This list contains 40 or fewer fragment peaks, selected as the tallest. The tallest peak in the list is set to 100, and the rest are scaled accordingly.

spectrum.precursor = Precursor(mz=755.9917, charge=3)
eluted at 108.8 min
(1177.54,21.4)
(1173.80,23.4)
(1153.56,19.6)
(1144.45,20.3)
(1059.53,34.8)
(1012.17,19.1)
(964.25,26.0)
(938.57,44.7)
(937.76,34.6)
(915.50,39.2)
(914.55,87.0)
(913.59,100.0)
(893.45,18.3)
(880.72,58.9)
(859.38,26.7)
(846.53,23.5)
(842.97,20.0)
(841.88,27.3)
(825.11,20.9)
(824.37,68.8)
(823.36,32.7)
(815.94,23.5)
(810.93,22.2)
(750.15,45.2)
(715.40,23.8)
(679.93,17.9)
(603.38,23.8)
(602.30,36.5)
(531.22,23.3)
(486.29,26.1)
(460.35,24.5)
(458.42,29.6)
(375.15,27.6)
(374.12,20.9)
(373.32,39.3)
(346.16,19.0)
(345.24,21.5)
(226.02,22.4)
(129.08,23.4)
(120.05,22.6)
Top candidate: KMEDLTM(ox)QMFNMEDDMLK
How sure: less likely
Close rivals: KMEDLTMQM(ox)FNMEDDMLK (less likely); KMEDLTMQMFNM(ox)EDDMLK (less likely); KM(ox)EDLTMQMFNMEDDMLK (less likely)
Taxon: Homo sapiens; Measured neutral mass: 2264.953 Da
Annotated peaks (top candidate):
(1177.54,21.4) <?>
(1173.80,23.4) <?>
(1153.56,19.6) <?>
(1144.45,20.3) <?>
(1059.53,34.8) <?>
(1012.17,19.1) <?>
(964.25,26.0) <?>
(938.57,44.7) <b15++>
(937.76,34.6) <?>
(915.50,39.2) <?>
(914.55,87.0) <?>
(913.59,100.0) <?>
(893.45,18.3) <?>
(880.72,58.9) <b14++>
(859.38,26.7) <?>
(846.53,23.5) <?>
(842.97,20.0) <?>
(841.88,27.3) <?>
(825.11,20.9) <y13++>
(824.37,68.8) <?>
(823.36,32.7) <b13++>
(815.94,23.5) <?>
(810.93,22.2) <?>
(750.15,45.2) <?>
(715.40,23.8) <?>
(679.93,17.9) <?>
(603.38,23.8) <?>
(602.30,36.5) <?>
(531.22,23.3) <?>
(486.29,26.1) <b4-H2O>
(460.35,24.5) <?>
(458.42,29.6) <?>
(375.15,27.6) <?>
(374.12,20.9) <?>
(373.32,39.3) <y3-H2O>
(346.16,19.0) <?>
(345.24,21.5) <?>
(226.02,22.4) <?>
(129.08,23.4) <y1-H2O>
(120.05,22.6) <immonium F>

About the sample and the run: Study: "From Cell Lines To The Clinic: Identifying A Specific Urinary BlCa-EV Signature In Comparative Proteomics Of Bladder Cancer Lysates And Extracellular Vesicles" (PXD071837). Organism of origin: Homo sapiens. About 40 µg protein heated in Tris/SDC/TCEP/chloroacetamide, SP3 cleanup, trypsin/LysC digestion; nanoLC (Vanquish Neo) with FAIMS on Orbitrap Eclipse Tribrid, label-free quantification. Digestion: trypsin. Instrument: Orbitrap Eclipse (fragmentation by HCD). Fragment tolerance: 0.5 m/z.